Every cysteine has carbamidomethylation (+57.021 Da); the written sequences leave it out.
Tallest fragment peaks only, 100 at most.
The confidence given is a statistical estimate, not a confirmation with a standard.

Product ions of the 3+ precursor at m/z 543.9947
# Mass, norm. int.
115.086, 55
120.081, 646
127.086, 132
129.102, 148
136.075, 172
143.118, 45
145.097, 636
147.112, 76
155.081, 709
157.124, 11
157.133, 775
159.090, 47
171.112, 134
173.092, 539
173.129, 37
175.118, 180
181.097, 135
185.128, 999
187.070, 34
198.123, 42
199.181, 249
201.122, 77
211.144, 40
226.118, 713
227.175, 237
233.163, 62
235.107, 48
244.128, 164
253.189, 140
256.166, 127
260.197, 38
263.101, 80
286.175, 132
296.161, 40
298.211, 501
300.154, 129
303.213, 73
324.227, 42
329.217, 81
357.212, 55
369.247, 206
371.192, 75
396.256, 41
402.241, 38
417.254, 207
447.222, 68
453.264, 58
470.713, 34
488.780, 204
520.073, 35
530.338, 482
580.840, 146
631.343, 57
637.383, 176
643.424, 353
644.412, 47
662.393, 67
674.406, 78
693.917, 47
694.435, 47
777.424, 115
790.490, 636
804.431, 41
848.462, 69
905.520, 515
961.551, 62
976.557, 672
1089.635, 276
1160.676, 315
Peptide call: ATALLALADFIINRK
Est. probability: 99%
Formula: C75H128N20O20
Monoisotopic mass: 1628.9614 Da
Mass error: +0.5 ppm
Intensity explained: 84%
Source protein: Uncharacterized protein (PTTT1_LOCUS47475, A0A8J9SHV6)
Location: 178-192
Residues the ladder does not order: A1-T2
Ions assigned: 120.081: immonium F | 129.102: y1-H2O+ | 145.097: a2+ | 147.112: y1+ | 155.081: b2-H2O+ | 157.133: int AL-CO | 173.092: b2+ | 185.128: int AL | 187.070: int AD | 199.181: int LL-CO | 226.118: b3-H2O+ | 227.175: int LL | 235.107: int DF-CO | 244.128: b3+ | 256.166: int ALA | 263.101: int DF | 286.175: int TAL | 298.211: int ALL | 300.154: int LAD | 303.213: y2+ | 329.217: a4+ | 357.212: b4+ | 369.247: int ALLA | 371.192: int ALAD | 417.254: y3+ | 447.222: int LADF | 453.264: y7++ | 488.780: y8++ | 530.338: y4+ | 580.840: y10++ | 637.383: y11++ | 643.424: y5+ | 693.917: y12++ | 790.490: y6+ | 905.520: y7+ | 976.557: y8+ | 1089.635: y9+ | 1160.676: y10+

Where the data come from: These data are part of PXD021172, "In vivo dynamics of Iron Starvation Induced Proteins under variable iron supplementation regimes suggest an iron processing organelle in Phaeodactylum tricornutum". The biological source of the sample is Phaeodactylum tricornutum. Sample details: material: cells. Proteolysis: trypsin. Run on Q Exactive Plus.